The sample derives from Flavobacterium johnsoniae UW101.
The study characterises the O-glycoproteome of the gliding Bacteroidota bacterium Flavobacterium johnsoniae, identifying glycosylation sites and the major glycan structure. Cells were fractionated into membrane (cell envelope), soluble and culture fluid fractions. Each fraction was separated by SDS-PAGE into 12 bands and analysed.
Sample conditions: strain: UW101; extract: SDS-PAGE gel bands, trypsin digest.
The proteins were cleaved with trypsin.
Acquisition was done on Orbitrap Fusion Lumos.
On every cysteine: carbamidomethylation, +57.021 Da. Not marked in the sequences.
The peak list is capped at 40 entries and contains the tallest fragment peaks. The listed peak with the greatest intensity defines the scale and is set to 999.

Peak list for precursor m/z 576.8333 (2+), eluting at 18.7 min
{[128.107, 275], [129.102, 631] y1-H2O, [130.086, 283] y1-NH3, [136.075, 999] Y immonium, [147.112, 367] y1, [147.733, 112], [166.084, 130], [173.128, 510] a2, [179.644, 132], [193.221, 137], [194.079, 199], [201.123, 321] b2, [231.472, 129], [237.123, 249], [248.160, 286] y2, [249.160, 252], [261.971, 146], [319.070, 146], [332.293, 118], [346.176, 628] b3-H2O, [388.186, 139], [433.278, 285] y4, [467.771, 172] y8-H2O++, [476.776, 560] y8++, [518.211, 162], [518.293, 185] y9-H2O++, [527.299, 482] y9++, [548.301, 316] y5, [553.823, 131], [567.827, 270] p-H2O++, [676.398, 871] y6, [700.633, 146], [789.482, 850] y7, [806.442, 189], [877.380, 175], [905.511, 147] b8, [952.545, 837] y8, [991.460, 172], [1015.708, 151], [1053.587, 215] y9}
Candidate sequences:
* VTYIKDGKTK - 99%
Modified residues: none
Elemental formula: C52H89N13O16
Theoretical neutral mass: 1151.6550 Da
Precursor mass error: -2.6 ppm
Intensity explained: 74%
Bonds covered: 8 of 9
Species: Flavobacterium johnsoniae